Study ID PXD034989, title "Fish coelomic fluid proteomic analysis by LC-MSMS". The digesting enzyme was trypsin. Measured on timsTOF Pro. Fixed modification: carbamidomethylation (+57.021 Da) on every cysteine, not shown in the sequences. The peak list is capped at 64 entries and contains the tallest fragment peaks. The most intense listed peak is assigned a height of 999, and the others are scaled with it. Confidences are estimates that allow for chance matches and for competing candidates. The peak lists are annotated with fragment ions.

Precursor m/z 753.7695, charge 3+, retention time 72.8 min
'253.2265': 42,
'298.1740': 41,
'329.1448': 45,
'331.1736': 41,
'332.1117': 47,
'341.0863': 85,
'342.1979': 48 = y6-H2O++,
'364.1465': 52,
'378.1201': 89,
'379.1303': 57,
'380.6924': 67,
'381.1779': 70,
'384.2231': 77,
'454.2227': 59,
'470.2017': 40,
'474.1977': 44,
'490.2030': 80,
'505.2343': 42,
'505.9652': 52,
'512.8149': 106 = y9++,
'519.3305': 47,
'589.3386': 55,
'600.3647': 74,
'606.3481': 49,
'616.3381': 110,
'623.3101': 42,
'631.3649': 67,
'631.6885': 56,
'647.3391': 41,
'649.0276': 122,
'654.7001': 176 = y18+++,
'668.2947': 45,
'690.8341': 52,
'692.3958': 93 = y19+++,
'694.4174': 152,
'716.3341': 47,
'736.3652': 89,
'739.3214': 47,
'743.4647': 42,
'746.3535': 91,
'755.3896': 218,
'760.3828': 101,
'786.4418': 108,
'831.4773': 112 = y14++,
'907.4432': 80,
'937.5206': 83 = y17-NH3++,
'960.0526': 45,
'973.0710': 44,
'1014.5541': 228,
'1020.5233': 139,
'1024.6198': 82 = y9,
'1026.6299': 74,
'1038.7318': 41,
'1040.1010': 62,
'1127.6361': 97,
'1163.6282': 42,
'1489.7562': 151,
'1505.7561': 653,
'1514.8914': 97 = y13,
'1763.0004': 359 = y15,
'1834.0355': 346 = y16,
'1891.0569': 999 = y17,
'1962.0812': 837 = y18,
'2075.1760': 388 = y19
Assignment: ALLAGATFQYAKPLLAAEVRR - 0.90
Calculated mass: 2258.2899 Da | Backbone bonds with an ion: 8 of 20 | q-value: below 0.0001 | Observed mass: 2258.287 Da | Order taken from the database: A1-L2, Q9-K12, P13-R21